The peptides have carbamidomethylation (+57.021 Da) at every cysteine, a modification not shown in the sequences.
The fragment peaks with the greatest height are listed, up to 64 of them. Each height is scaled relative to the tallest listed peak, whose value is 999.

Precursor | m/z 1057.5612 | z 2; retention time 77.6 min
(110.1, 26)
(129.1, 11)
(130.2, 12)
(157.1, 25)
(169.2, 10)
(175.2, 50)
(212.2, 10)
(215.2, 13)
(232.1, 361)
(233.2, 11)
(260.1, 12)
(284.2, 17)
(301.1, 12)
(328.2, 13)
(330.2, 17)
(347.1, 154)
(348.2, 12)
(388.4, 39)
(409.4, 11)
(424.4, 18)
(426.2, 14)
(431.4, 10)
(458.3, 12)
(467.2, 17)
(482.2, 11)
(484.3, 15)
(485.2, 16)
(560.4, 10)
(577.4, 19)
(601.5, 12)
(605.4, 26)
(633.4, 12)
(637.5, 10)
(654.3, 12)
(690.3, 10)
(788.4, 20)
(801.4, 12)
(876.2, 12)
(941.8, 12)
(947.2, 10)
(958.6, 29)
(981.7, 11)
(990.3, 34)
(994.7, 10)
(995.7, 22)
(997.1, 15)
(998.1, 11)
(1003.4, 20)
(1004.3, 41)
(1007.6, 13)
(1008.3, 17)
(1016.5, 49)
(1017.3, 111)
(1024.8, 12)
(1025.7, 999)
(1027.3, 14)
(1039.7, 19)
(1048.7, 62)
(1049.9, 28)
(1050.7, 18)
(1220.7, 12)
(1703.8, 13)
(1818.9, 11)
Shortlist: {"RSTIFPNM(ox)IGLTIAVHN(deam)GR": "90%"}
Mods: oxidation on M8 and deamidation on N17; Chemical formula: C92H152N28O27S; Theoretical neutral mass: 2113.1102 Da; Error: -1.1 ppm; Backbone bonds with an ion: 4 of 18; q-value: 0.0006; Measured neutral mass: 2113.108 Da; Stretches of unproven order: R1-F5, P6-H16
Peak annotations:
m/z 110.1: Imm-H
m/z 157.1: y1-H2O
m/z 175.2: y1
m/z 232.1: y2
m/z 347.1: y3
m/z 605.4: b5

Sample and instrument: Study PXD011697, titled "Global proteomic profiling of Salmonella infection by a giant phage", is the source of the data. Sample details: organism: Salmonella enterica serovar Typhimurium; material: cells; medium: M9CA medium with glucose. The protease here was trypsin. Data acquired on Orbitrap Fusion Lumos. Fragment masses are of low resolution, good to about 0.5 m/z.